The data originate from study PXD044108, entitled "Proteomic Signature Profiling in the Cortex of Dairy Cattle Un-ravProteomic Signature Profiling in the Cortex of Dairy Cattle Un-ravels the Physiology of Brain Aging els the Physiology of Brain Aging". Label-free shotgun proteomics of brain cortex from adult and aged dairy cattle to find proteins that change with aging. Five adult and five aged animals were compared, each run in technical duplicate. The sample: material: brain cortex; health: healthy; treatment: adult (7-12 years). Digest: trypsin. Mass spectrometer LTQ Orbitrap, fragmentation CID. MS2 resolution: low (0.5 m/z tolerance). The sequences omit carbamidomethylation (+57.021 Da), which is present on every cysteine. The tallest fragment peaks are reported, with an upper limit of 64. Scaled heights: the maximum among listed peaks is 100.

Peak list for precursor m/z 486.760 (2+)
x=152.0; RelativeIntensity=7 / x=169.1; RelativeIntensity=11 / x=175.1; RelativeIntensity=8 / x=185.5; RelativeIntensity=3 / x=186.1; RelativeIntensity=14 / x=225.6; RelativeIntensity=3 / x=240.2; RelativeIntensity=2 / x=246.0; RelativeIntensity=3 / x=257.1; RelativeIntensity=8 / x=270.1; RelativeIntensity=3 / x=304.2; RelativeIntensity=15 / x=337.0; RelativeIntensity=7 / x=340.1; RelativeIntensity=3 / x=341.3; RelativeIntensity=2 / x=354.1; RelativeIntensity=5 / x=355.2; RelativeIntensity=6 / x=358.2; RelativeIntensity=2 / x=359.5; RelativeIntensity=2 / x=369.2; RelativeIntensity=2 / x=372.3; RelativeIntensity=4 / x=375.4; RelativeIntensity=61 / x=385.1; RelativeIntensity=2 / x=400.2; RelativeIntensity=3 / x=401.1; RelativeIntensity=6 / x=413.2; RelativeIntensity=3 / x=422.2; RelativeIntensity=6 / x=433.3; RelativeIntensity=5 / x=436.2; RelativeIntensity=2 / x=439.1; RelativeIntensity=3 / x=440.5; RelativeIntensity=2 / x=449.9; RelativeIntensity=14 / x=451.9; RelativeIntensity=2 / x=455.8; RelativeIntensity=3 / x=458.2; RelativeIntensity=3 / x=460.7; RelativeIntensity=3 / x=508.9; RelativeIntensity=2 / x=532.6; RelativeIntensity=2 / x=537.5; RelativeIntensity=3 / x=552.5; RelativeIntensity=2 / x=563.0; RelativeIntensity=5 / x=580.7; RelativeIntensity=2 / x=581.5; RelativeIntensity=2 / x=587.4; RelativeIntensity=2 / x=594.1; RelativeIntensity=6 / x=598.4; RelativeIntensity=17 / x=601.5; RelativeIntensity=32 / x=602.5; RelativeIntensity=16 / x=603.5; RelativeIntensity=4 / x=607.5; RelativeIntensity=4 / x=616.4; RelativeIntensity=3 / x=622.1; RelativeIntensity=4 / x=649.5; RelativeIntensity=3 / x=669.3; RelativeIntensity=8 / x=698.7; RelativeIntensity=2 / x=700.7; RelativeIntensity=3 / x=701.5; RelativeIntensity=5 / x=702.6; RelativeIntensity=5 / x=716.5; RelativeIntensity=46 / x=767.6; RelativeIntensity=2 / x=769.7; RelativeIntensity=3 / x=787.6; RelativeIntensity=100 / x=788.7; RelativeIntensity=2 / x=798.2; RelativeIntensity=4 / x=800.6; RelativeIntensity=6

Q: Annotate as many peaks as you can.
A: [(175.1, "y1"), (304.2, "y2"), (375.4, "y3"), (601.5, "y5"), (716.5, "y6"), (787.6, "y7"), (186.1, "b2"), (257.1, "b3"), (372.3, "b4"), (598.4, "b6"), (669.3, "b7"), (358.2, "y3-NH3"), (169.1, "b2-NH3"), (240.2, "b3-NH3"), (355.2, "b4-NH3"), (602.5, "y5+i"), (788.7, "y7+i")]

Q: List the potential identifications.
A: GQADLLAER [secure]

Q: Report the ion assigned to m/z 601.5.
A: Peak at m/z 601.5, assigned y5: the last 5 residues (LLAER), charge 1+.

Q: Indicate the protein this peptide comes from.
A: Synaptic vesicle glycoprotein 2B (SV2B, A0A3Q1MJD3), residues 76 to 84.